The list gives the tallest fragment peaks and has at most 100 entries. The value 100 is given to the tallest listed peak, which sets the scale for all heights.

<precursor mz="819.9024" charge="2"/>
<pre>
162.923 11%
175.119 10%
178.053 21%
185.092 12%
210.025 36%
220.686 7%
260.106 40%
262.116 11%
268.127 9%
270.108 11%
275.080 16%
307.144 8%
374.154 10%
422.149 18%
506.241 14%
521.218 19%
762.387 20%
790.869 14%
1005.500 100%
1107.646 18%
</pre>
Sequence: VC[Carbamidomethyl]NFLPSTLTAQC[Carbamidomethyl]K
Conf.: 90%
Calculated monoisotopic mass: 1637.7905 Da | Bond coverage: 6 of 13 | Neutral mass: 1637.790 Da
Annotated peaks:
- 1005.50: y9
- 260.11: b2
- 521.22: b4
- 422.15: int C[Carbamidomethyl]NF
- 275.08: int C[Carbamidomethyl]N
- 506.24: y4
- 185.09: int PS
- 262.12: int NF
- 374.15: b3
- 307.14: y2

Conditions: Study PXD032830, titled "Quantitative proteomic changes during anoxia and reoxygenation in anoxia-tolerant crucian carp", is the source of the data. Recorded for this sample: organism: Carassius carassius. Enzymatic digestion was performed using trypsin. Data acquired on Q Exactive.